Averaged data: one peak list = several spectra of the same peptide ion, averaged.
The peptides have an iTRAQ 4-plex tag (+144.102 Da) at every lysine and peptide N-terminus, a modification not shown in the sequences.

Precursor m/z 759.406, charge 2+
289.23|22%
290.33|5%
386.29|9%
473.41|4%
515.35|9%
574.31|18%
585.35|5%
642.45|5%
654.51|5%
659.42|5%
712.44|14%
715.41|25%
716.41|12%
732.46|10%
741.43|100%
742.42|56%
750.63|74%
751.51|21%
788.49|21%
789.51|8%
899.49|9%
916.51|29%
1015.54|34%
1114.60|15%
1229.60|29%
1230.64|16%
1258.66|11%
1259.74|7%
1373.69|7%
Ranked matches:
#1 DGSVVQLTAVDNR: 99%
Modifications: only the fixed ones | Formula: C60[13C]3H108N19[15N]O23 | Calculated monoisotopic mass: 1516.7967 Da | Protein's organism: Arabidopsis thaliana
Peaks accounted for: 289.23 y2 or a2, 574.31 y5, 585.35 b5-NH3, 712.44 b6-H2O, 750.63 p-H2O^2, 788.49 y7, 789.51 y7 13C, 899.49 y8-NH3, 916.51 y8, 1015.54 y9, 1114.60 y10 or b10, 1229.60 b11, 1230.64 b11 13C, 1258.66 y12, 1259.74 y12 13C

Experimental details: The sample analysed here came from Arabidopsis thaliana. Acquired with CID fragmentation. Low-resolution MS/MS; allow 0.5 m/z on fragment masses.